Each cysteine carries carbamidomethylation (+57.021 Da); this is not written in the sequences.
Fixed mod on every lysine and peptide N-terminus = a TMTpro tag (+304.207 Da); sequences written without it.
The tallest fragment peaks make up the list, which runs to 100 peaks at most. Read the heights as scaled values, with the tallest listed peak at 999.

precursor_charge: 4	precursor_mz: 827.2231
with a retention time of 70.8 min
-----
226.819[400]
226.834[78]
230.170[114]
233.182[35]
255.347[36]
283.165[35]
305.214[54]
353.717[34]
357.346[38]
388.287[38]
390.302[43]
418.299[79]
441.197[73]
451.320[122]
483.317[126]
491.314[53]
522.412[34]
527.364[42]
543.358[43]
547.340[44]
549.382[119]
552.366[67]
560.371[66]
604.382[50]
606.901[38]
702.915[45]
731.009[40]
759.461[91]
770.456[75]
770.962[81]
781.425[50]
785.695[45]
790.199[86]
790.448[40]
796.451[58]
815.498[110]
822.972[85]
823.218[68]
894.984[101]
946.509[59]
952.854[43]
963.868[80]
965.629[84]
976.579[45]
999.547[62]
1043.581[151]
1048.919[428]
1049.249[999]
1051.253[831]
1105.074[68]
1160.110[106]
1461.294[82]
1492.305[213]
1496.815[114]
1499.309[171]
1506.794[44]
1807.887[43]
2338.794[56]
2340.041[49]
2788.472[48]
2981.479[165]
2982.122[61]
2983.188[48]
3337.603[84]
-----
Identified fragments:
mz,ion
451.320,y(1) +K
552.366,y(2) +T
549.382,y(4)^2+ +KL
606.901,y(5)^2+ +D
759.461,y(8)^2+ +GTF
999.547,y(12)^2+
418.299,b(1) +L
965.629,b(3) +KD
483.317,b(3)^2+
604.382,b(5)^2+ +LE
894.984,b(10)^2+
1105.074,b(14)^2+
390.302,a(1)
822.972,prec-NH3^4+
305.214,intact tag
823.218,prec-NH3^4+ isotope
Peptide candidates:
- LKDLETQSQDGTFDKLTK with a sodium ion in place of a proton (+21.982 Da); the site is not settled (highly likely, 90%)

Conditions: Enzyme: trypsin. MS instrument: Orbitrap Fusion Lumos.